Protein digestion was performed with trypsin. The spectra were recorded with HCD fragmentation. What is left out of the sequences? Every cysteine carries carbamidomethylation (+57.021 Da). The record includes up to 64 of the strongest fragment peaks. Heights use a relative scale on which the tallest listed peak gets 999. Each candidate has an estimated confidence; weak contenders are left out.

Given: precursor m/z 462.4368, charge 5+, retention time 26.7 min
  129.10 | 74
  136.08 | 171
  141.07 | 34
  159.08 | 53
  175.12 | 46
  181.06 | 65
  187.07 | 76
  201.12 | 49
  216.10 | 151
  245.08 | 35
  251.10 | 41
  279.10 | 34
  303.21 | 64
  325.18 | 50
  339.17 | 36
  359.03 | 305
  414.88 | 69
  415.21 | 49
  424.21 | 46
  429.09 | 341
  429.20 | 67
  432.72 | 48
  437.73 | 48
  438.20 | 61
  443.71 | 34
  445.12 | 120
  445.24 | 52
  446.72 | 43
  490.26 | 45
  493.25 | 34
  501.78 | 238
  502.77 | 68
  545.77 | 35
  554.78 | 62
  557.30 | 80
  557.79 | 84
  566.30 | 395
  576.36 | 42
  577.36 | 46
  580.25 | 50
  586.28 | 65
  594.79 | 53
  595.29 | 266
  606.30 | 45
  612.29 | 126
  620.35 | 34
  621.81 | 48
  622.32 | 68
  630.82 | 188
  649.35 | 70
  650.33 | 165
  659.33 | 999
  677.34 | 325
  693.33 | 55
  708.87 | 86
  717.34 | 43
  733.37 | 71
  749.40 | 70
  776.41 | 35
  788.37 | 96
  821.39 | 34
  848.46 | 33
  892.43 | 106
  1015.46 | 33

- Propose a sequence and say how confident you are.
  SQGGPHLSGAVGEEIRPSMN(+0.98)RK
ID confidence: 99%

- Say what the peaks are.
  129.10 = y1-H2O+; 159.08 = int. GE-CO; 187.07 = int. GE; 201.12 = int. LS; 216.10 = b2+; 303.21 = y2+; 339.17 = b7++; 429.20 = int. GEEI; 438.20 = b10-NH3++; 445.24 = y7++; 446.72 = b10++; 501.78 = y8++; 557.30 = y9-H2O++; 557.79 = y9-NH3++; 566.30 = y9++; 621.81 = y10-H2O++; 622.32 = y10-H2O++ isotope; 630.82 = y10++; 649.35 = a7+; 650.33 = y11-H2O++; 659.33 = y11++; 677.34 = b7+; 708.87 = y12++; 733.37 = y6+; 821.39 = b9+; 892.43 = b10+

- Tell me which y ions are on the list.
  y2, y6, y7, y8, y9, y10, y11 and y12.